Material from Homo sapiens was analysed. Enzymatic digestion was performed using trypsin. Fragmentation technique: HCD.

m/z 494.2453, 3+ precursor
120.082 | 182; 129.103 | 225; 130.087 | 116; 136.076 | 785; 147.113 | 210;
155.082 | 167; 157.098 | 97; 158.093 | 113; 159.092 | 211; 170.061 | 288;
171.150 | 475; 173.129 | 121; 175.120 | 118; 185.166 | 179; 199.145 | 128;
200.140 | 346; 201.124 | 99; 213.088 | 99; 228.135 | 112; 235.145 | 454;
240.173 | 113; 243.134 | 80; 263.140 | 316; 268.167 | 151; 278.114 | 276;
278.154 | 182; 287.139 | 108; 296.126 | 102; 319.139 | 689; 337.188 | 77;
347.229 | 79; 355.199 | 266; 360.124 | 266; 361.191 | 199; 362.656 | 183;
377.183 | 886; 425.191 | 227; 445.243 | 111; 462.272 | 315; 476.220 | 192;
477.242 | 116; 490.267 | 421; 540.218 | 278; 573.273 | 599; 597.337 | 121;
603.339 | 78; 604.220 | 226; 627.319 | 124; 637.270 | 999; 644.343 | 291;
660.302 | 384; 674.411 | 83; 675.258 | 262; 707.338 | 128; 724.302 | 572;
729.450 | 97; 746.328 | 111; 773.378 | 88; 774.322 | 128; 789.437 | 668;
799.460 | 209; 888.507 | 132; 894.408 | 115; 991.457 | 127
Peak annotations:
147.113	y1
278.154	y2
425.191	y3
540.218	y4
637.270	y5
319.139	y5++
724.302	y6
362.656	y6++
894.408	y8
991.457	y9
263.140	b2
377.183	b3
490.267	b4
644.343	b6
129.103	y1-H2O
130.087	y1-NH3
361.191	y3-CH4SO
476.220	y4-CH4SO
573.273	y5-CH4SO
287.139	y5-CH4SO++
660.302	y6-CH4SO
627.319	b6-NH3
235.145	a2
462.272	a4
155.082	PG internal
173.129	IS-CO internal
200.140	NI-CO internal
201.124	IS internal
213.088	PD internal
228.135	NI internal
268.167	IPG internal
278.114	YN internal
355.199	PGIS internal
360.124	PDM[+15.9949] internal
136.076	Imm-Y
Putative peptide: VYNIPGISPDM[+15.9949]MK (90%); else VYNIPGISPDMM[+15.9949]K (10%)
Chemical formula: C65H105N15O20S2
Calculated monoisotopic mass: 1479.7102 Da
Intensity explained: 69%
Bonds covered: 11 of 12